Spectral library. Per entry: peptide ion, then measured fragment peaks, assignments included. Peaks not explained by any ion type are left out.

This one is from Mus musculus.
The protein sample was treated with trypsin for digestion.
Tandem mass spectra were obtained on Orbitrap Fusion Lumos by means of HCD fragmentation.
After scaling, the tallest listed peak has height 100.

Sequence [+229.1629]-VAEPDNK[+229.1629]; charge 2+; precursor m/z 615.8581
230.1701(100) = cleaved tag
301.2437(22) = a1
329.2387(30) = b1
376.2757(18) = y1
400.2758(23) = b2
490.3187(47) = y2
501.3233(15) = a3
529.3184(51) = b3
605.3458(5) = y3
606.8526(4) = precursor-H2O^2+
702.3982(74) = y4
741.3975(27) = b5
813.4305(6) = y5-H2O
831.4403(11) = y5
855.4396(5) = b6
902.4767(40) = y6
Probability correct: 99%

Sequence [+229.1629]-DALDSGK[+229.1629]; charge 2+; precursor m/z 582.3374
230.1700(78) = cleaved tag
345.1972(49) = b1
376.2756(23) = y1
388.2395(21) = a2
416.2343(37) = b2
433.2970(18) = y2
501.3234(12) = a3
520.3292(86) = y3
529.3183(29) = b3
573.3322(15) = precursor-H2O^2+
635.3561(40) = y4
644.3449(100) = b4
731.3770(17) = b5
748.4396(24) = y5
788.3969(10) = b6
819.4769(48) = y6
Probability correct: 99%

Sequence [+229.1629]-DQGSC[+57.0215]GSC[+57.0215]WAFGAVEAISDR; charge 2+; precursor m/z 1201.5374
159.0918(21) = imm(W)
175.1190(100) = y1
230.1703(63) = cleaved tag
345.1974(99) = b1
360.1517(19) = y3-NH3
377.1783(22) = y3
445.2610(30) = a2
473.2562(43) = b2
530.2772(30) = b3
561.2996(68) = y5
589.3140(18) = a4
617.3093(32) = b4
690.3418(23) = y6
749.3445(22) = a5
777.3406(26) = b5
834.3614(25) = b6
917.4679(45) = y9
921.3931(32) = b7
1053.4293(32) = a8
1064.5363(41) = y10
1065.5396(41) = y10 M+1
1081.4237(64) = b8
1135.5739(42) = y11
1193.0343(49) = precursor-NH3^2+
1239.5074(31) = a9
1240.5111(40) = a9 M+1
1267.5028(29) = b9
1268.5056(31) = b9 M+1
1338.5391(43) = b10
1339.5419(53) = b10 M+1
Probability correct: 99%

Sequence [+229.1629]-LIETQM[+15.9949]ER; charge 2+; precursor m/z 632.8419
158.0923(2) = y1-NH3
175.1188(8) = y1
230.1700(13) = cleaved tag
304.1617(2) = y2
315.2593(4) = a1
343.2542(9) = b1
428.3433(2) = a2
456.3383(6) = b2
585.3806(11) = b3
600.8427(100) = precursor-CH4SO^2+
616.3046(6) = y5-CH4SO
668.4174(2) = b4-H2O
686.4281(6) = b4
745.3466(5) = y6-CH4SO
786.4913(6) = a5
814.4862(8) = b5
858.4302(11) = y7-CH4SO
897.5226(4) = b6-CH4SO
1026.5615(3) = b7-CH4SO
Probability correct: 99%

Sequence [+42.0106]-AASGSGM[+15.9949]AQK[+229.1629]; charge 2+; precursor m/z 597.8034
159.0763(16) = AS internal
185.0919(24) = b2
198.0874(7) = ASG-H2O internal
205.0643(14) = GM[+15.9949] internal
216.0984(7) = ASG internal
230.1701(18) = cleaved tag
254.1136(17) = b3-H2O
272.1242(8) = b3
311.1349(24) = b4-H2O
376.2759(85) = y1
398.1673(8) = b5-H2O
455.1878(10) = b6-H2O
487.3083(14) = y2-NH3
504.3347(83) = y2
558.3459(11) = y3-NH3
575.3719(100) = y3
658.4094(18) = y4-CH4SO
715.4302(47) = y5-CH4SO
722.4083(12) = y4
779.4289(13) = y5
802.4623(25) = y6-CH4SO
859.4832(30) = y7-CH4SO
946.5167(11) = y8-CH4SO
Probability correct: 99%